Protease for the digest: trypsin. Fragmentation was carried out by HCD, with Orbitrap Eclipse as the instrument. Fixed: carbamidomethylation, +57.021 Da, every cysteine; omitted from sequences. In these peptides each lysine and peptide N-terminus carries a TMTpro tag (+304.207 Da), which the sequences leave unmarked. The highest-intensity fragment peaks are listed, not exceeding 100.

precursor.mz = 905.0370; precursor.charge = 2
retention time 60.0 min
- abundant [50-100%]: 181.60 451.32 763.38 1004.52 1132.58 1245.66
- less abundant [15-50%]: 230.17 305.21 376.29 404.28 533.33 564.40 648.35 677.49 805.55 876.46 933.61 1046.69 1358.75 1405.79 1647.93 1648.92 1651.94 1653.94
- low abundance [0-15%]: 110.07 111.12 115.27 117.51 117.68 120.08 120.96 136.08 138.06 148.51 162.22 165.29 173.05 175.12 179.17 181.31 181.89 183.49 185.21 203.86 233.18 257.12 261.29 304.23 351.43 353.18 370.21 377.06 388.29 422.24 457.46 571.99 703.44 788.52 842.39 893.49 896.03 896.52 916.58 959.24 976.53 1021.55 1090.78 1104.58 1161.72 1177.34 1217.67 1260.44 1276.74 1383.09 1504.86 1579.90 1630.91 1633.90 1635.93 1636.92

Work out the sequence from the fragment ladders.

Precursor at m/z 905.0370 and 2+, hence neutral mass 1808.059 Da.

y fragments, read from the C-terminus, starting with one water and one proton (19.018):
y1 451.32: +432.30 = K(+304.21)
y2 564.40: +113.08 = L/I
y3 677.49: +113.09 = L/I
y4 805.55: +128.06 = Q
y5 933.61: +128.06 = Q
y6 1046.69: +113.08 = L/I
y7 1161.72: +115.03 = D
y8 1276.74: +115.02 = D
y9 1405.79: +129.05 = E
From the last y ion to the whole peptide (MH+): 403.28 = V with the terminal +304.21

Series: b; read from: N-terminus; start: a proton (1.007):
b1 404.28: +403.27 = V with the terminal +304.21
b2 533.33: +129.05 = E
b3 648.35: +115.02 = D
b4 763.38: +115.03 = D
b5 876.46: +113.08 = L/I
b6 1004.52: +128.06 = Q
b7 1132.58: +128.06 = Q
b8 1245.66: +113.08 = L/I
b9 1358.75: +113.09 = L/I
The gap from the last b ion to the whole peptide (MH+, less water) is 432.31, which corresponds to K(+304.21)

The peptide comes out as VEDDIQQLLK, calculated mass 1808.054 Da. The steps do not tell L from I, so the letters chosen there are not shown by the ladders.

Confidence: near certain
Matched peaks:
y1 +K	451.32
y2 +L	564.40
y3 +L	677.49
y4 +Q	805.55
y5 +Q	933.61
y6 +I	1046.69
y7 +D	1161.72
y8 +D	1276.74
y9 +E	1405.79
b1 +V	404.28
b2 +E	533.33
b3 +D	648.35
b4 +D	763.38
b5 +I	876.46
b6 +Q	1004.52
b7 +Q	1132.58
b8 +L	1245.66
b9 +L	1358.75
y4-NH3	788.52
y5-NH3	916.58
a1	376.29
a6	976.53
a7	1104.58
a8	1217.67
prec-H2O^2	896.03
prec-NH3^2	896.52
internal QQ	257.12
internal IQQ	370.21
intact tag	305.21